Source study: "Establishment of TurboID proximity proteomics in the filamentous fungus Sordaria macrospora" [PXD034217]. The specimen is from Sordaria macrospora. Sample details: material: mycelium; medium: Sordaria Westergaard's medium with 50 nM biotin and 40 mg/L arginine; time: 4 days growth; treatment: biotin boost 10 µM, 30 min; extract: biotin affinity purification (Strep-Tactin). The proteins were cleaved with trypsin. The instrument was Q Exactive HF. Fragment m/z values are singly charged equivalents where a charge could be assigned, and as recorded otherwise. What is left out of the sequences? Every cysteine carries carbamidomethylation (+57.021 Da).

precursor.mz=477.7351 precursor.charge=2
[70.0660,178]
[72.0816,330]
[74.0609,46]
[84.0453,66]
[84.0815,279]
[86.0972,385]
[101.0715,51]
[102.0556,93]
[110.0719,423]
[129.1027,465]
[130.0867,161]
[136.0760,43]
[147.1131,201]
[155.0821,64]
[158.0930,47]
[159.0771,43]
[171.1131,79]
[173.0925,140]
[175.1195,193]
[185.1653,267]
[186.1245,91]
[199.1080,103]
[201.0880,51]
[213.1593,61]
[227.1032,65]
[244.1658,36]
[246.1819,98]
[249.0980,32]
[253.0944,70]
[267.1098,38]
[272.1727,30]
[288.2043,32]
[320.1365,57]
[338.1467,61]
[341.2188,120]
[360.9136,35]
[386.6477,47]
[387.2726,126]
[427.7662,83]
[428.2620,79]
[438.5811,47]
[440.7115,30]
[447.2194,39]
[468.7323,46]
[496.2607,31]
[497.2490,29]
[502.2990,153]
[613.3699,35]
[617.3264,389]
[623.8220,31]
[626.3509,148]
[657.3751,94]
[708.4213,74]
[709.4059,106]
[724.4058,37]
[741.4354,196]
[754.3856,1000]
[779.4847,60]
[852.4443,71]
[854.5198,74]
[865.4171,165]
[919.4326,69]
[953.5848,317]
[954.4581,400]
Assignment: AEHDDLVR (firm)
Chemical formula: C39H63N13O15; Error: -1.1 ppm; Intensity explained: 49%; Cleavages seen: 5 of 7; Species: Sordaria macrospora
Assigned peaks:
* 754.3856 = y(6)
* 110.0719 = imm(H)
* 617.3264 = y(5)
* 86.0972 = imm(L/I)
* 72.0816 = imm(V)
* 185.1653 = int LV-28
* 175.1195 = y(1)
* 865.4171 = y(7)-18
* 502.2990 = y(4)
* 173.0925 = a(2)
* 387.2726 = y(3)
* 102.0556 = imm(E)
* 253.0944 = int HD
* 84.0453 = imm(E-18)
* 338.1467 = b(3)
* 213.1593 = int LV
* 320.1365 = b(3)-18
* 201.0880 = b(2)
* 158.0930 = y(1)-17
* 468.7323 = prec-18^2+
* 267.1098 = int EH
* 249.0980 = int EH-18